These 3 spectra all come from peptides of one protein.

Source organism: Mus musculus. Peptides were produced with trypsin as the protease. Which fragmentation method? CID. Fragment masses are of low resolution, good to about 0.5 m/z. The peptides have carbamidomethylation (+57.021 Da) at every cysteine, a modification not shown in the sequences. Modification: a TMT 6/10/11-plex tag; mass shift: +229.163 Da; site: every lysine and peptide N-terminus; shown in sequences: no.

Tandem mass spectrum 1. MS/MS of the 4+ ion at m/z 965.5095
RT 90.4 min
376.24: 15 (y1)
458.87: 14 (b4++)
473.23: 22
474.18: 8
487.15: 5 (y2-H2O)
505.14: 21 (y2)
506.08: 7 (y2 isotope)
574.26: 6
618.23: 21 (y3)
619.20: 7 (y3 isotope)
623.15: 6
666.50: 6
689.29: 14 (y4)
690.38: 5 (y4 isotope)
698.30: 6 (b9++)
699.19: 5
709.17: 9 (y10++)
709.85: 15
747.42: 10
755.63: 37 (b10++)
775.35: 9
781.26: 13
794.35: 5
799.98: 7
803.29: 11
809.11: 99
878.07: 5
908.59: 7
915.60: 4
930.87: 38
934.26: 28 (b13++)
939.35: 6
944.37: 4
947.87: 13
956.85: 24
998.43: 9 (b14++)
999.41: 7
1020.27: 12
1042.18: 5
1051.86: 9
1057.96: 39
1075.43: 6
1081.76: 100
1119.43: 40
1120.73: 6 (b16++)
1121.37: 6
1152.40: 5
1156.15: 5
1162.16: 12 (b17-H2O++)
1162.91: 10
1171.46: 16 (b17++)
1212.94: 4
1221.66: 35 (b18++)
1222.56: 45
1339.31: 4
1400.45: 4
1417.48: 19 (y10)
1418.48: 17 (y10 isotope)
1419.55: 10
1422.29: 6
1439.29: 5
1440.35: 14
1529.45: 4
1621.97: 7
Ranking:
* KLESPPPSTNPFLEDETTPEMEELALEK	0.99

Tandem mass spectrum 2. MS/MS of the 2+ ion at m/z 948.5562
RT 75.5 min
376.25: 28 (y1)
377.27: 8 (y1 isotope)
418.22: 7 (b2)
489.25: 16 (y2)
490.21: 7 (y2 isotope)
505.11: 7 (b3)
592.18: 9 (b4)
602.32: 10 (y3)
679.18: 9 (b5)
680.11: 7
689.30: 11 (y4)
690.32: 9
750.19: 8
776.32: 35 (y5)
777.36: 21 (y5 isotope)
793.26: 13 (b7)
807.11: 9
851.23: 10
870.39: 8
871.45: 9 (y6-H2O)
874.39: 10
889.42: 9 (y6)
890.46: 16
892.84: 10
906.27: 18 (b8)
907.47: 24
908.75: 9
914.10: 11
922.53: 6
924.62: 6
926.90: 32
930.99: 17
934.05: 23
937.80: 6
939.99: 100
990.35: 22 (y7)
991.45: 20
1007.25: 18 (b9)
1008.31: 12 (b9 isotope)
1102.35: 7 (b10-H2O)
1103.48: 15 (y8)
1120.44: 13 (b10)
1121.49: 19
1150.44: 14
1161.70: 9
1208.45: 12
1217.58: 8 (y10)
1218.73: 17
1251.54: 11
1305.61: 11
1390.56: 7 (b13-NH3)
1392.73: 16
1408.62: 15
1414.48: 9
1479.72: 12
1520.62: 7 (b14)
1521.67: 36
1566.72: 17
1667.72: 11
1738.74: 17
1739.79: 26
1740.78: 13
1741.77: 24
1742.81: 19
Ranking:
* TSSSSGGLTISSLLK	0.99

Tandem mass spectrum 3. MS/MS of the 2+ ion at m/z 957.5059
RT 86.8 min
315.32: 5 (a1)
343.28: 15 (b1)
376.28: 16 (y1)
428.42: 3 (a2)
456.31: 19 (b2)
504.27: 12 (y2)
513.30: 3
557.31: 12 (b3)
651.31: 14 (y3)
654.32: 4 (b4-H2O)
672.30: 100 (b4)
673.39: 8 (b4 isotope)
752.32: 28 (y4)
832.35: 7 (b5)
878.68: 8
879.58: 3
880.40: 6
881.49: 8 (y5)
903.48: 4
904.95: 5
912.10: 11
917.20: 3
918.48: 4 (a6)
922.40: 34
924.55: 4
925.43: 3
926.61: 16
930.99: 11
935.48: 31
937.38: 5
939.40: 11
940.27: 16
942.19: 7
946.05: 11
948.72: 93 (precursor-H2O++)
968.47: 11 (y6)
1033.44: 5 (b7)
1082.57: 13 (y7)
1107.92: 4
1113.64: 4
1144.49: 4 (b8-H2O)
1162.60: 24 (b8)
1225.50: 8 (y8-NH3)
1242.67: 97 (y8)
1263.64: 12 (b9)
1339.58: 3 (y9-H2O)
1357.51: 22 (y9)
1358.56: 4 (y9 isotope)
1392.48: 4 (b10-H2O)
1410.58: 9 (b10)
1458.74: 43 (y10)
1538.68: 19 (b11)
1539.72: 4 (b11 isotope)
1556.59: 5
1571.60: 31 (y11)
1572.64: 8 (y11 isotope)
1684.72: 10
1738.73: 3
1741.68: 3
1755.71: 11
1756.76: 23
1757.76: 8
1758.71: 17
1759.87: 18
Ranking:
* LLTDCNSETFQK	0.99

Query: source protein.
Vacuolar protein sorting-associated protein 53 homolog (Vps53, Q8CCB4).

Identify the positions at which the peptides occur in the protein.
KLESPPPSTNPFLEDETTPEMEELALEK (374-401), TSSSSGGLTISSLLK (520-534), LLTDCNSETFQK (760-771).

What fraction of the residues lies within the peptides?
They cover 55 of 832 residues (7%).